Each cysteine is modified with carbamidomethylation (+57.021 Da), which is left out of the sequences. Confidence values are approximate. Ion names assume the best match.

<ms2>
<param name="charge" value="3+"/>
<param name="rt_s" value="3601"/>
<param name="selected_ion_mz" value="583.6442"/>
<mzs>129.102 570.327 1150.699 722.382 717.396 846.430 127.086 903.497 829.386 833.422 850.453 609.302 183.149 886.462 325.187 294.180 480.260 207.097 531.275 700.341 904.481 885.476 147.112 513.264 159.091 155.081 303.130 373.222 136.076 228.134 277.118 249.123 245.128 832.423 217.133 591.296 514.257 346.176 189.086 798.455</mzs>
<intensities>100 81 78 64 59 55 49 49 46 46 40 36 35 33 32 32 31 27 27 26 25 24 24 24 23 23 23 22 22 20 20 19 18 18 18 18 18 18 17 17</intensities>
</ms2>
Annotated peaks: 207.097 -> y2 | 531.275 -> y5 | 903.497 -> y8 | 570.327 -> b5 | 717.396 -> b6 | 846.430 -> b7 | 189.086 -> y2-H2O | 303.130 -> y3-H2O | 513.264 -> y5-H2O | 514.257 -> y5-NH3 | 885.476 -> y8-H2O | 886.462 -> y8-NH3 | 325.187 -> b3-NH3 | 373.222 -> int(PFK)
Suggested sequence: KVNIDFEPFKPINTS (confidence 90%)
Mods: none; Calculated monoisotopic mass: 1747.9145 Da; Precursor mass error: -2.1 ppm; Taxon: Sordaria macrospora; Neutral mass: 1747.911 Da; Termini: one end was not made by the enzyme

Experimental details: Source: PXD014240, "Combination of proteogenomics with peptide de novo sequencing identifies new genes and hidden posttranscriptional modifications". Sample species: Sordaria macrospora. The digesting enzyme was trypsin.